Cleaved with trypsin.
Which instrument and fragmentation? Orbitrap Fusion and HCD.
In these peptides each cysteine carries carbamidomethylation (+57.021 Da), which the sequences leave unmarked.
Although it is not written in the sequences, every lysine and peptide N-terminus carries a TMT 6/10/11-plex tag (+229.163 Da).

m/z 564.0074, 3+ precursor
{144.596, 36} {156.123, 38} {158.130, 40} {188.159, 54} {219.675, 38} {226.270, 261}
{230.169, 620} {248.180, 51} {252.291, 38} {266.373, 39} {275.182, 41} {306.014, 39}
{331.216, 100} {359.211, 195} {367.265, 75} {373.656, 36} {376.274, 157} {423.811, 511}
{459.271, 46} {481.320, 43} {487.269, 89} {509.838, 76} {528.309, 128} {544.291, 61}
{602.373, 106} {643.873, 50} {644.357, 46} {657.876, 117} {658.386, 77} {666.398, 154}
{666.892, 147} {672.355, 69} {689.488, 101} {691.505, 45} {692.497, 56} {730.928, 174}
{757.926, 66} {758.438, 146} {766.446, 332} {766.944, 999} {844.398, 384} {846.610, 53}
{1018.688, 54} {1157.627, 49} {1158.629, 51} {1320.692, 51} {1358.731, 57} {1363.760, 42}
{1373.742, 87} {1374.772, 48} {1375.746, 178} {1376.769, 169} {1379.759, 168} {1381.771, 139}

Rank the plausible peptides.
EQGQGDLKK 0.99

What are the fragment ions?
- tag ion, 230.169
- y3++, 423.811
- b6, 844.398
- b1, 359.211
- y1, 376.274
- y8++, 666.398
- b8++, 657.876
- y7++, 602.373
- a1, 331.216
- b2, 487.269
- y5++, 509.838
- y2++, 367.265
- b4, 672.355
- b3, 544.291
- y3, 846.610
- a4, 644.357
- a2, 459.271
- y4++, 481.320

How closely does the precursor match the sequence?
Calculated m/z: 564.0083; error: -1.5 ppm.

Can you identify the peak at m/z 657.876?
That peak, m/z 657.876, is b8++: the first 8 residues (EQGQGDLK), charge 2+.